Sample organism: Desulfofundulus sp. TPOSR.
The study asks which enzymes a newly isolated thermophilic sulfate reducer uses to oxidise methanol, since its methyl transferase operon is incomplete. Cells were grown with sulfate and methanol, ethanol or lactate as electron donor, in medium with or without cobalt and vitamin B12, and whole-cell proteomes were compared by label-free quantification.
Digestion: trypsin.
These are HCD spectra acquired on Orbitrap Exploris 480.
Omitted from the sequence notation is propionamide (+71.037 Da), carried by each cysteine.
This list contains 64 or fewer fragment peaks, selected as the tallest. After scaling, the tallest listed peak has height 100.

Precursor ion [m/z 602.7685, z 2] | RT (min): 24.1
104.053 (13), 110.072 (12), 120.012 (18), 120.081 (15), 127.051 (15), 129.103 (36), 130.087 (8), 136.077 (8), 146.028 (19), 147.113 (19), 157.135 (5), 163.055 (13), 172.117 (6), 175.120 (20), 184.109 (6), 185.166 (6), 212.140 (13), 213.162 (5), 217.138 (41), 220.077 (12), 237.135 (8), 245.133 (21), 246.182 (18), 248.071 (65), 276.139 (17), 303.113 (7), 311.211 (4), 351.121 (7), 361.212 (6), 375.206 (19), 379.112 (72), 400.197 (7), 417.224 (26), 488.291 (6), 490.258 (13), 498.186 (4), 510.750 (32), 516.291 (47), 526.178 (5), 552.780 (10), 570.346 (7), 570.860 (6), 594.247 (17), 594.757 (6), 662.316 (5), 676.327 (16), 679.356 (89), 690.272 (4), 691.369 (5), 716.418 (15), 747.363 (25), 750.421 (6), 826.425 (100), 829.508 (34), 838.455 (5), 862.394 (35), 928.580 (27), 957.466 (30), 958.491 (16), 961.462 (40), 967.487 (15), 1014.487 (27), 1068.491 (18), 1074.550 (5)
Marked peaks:
826.425	y6
679.356	y5
379.112	b3
516.291	y4
417.224	y3
175.120	y1
120.081	F immonium
104.053	M immonium
136.077	Y immonium
400.197	y3-NH3
351.121	a3
526.178	b4
498.186	a4
Best hit: CGM(ox)FYVNQR
P(correct): 0.99
Could also be: nothing close
Mass error: +4.9 ppm | Backbone bonds with an ion: 5 of 8 | Protein: Small ribosomal subunit protein uS2 (rpsB, A0A1M6B2R9) | Residues: 87-95 | Residues whose order the peaks leave open: C1-M3, N7-Q8
Another precursor seems to contribute: M(ox)KVILLEDVK [z=2] - y1 147.113, y2 246.182, b2 276.139, y3 361.212, b3 375.206, b4 488.291, y6 716.418, y7 829.508, y8 928.580